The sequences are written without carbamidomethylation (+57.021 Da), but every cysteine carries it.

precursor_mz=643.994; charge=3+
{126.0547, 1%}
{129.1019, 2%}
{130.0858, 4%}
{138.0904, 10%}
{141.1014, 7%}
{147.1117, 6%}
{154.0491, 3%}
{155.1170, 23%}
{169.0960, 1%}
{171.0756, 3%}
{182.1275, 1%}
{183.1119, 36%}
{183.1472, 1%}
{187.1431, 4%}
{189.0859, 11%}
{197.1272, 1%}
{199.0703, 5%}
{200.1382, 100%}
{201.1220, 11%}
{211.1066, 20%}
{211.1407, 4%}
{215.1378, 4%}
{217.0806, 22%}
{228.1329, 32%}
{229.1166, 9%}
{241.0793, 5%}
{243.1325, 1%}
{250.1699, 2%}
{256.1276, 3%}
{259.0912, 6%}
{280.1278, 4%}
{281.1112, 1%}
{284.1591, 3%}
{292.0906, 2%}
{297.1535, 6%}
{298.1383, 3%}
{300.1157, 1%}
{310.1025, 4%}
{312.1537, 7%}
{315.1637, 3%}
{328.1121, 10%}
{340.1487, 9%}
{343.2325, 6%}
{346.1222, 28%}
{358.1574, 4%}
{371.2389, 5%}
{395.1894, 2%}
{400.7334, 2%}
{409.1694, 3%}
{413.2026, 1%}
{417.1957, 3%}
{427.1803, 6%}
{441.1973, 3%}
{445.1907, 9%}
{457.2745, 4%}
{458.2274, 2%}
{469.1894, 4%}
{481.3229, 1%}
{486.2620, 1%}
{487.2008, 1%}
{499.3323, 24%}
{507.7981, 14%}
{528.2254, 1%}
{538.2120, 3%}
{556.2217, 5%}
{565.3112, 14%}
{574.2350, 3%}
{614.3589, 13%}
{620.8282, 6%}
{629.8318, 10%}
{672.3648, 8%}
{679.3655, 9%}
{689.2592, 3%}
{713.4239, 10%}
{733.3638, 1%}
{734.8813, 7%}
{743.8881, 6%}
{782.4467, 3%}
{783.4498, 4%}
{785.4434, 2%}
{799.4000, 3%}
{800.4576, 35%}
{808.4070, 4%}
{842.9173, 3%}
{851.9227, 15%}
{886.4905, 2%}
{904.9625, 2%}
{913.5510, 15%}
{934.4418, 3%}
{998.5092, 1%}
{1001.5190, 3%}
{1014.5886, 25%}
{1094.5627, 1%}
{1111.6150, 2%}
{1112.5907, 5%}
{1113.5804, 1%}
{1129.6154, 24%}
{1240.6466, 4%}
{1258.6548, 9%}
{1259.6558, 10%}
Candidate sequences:
1) NLSEEVEN(+0.98)TISVDRPVK, 0.99
Modified residues: deamidation on N8 | Formula: C81H136N22O32 | Intensity explained: 80% | Cleavages seen: 14 of 16 | Source protein: Calpain-3 (CAPN3, P20807) | Location: 579-595 | Measured neutral mass: 1928.960 Da | Order taken from the database: N1-L2, P15-V16
Fragment ions: y1-18 (129.1019), y1-17 (130.0858), y1 (147.1117), internal-LS-18 (183.1119), internal-TI-28 (187.1431), internal-SE-28 (189.0859), internal-PV (197.1272), internal-SE-18 (199.0703), a2 (200.1382), internal-LS (201.1220), b2-17 (211.1066), internal-TI (215.1378), internal-SE (217.0806), b2 (228.1329), internal-EV (229.1166), internal-EE-18 (241.0793), y4^2+ (250.1699), internal-EE (259.0912), b3-18 (297.1535), b3-17 (298.1383), b3 (315.1637), internal-SEE-18 (328.1121), internal-EEV-18 (340.1487), y3 (343.2325), internal-SEE (346.1222), internal-EEV (358.1574), y7^2+ (400.7334), internal-N(+0.98)TIS (417.1957), b4-17 (427.1803), internal-SEEV (445.1907), y8^2+ (457.2745), y4-18 (481.3229), internal-EEVE (487.2008), y4 (499.3323), y9^2+ (507.7981), b5-17 (556.2217), y10^2+ (565.3112), y5 (614.3589), y11-18^2+ (620.8282), y11^2+ (629.8318), y12^2+ (679.3655), y6 (713.4239), y13-18^2+ (734.8813), y13^2+ (743.8881), y7-18 (782.4467), y14-18^2+ (799.4000), y7 (800.4576), y14^2+ (808.4070), y15-18^2+ (842.9173), y15^2+ (851.9227), y9 (1014.5886), y10-17 (1112.5907), y10 (1129.6154), y11-18 (1240.6466), y11 (1258.6548), y11 13C (1259.6558)

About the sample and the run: Sample from Homo sapiens. Enzyme: trypsin. Peptides were fragmented with HCD.